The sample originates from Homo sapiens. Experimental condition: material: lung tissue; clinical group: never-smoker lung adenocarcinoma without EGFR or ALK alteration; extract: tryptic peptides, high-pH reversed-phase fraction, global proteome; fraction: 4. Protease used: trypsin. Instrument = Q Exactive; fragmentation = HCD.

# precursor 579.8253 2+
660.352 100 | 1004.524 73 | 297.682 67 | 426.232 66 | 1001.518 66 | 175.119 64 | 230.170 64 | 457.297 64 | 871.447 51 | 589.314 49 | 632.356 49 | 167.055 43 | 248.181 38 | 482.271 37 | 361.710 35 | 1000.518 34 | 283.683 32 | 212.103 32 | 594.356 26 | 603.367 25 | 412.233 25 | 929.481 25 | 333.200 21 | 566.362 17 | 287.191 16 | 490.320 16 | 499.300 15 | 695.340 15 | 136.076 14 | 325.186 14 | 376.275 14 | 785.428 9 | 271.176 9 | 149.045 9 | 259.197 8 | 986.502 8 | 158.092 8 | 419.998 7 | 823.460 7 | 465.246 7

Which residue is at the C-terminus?
R = arginine.

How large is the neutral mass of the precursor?
It comes to 1157.636 Da, via (m/z − 1.00728) × 2.

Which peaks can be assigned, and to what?
ion	m/z
y1 +R	175.119
y4 +PNL	499.300
y8	785.428
b1 +[TMT6plex]-G	287.191
b5	589.314
b6 +A	660.352
b8 +PN	871.447
y1-NH3	158.092
y2-NH3	271.176
y4-NH3	482.271
a1	259.197
a6	632.356
internal-PNL	325.186
intact tag	230.170

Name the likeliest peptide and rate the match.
{"[TMT6plex]-GSTGGAPNLR": "99%"}

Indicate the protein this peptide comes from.
Segment polarity protein dishevelled homolog DVL-2 (DVL2, O14641), residues 650 to 659.